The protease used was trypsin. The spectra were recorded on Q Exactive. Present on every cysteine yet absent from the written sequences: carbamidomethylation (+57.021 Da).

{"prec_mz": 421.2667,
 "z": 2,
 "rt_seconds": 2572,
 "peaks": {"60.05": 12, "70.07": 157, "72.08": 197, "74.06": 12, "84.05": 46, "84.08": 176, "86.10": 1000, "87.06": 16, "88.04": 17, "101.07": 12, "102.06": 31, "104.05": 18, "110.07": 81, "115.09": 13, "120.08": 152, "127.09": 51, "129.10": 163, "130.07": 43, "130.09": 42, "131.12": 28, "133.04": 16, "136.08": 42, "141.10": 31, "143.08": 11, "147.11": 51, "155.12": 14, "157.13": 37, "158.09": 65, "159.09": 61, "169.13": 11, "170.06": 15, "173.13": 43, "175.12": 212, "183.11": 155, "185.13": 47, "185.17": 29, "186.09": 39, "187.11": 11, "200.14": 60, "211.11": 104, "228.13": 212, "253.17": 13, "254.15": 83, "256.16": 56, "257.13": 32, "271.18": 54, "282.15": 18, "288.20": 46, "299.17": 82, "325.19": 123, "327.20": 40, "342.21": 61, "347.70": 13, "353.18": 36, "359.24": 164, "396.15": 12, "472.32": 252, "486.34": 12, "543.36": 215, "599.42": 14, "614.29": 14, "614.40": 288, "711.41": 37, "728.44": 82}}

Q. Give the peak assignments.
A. y1 +R = 175.12 | y2 +I = 288.20 | y3 +A = 359.24 | y4 +I = 472.32 | y5 +A = 543.36 | y6 +A = 614.40 | y7 +N = 728.44 | b2 +LN = 228.13 | b3 +A = 299.17 | y1-NH3 = 158.09 | y3-NH3 = 342.21 | y7-NH3 = 711.41 | b2-NH3 = 211.11 | b3-NH3 = 282.15 | b4-NH3 = 353.18 | a2 = 200.14 | a3 = 271.18 | int. AA-CO = 115.09 | int. AA = 143.08 | int. AI-CO = 157.13 | int. AI = 185.13 | int. NA = 186.09 | int. AAI = 256.16 | int. NAA = 257.13 | int. AAIA = 327.20 | immonium L/I = 86.10 | immonium N = 87.06

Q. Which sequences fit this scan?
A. LNAAIAIR
Probability: 99%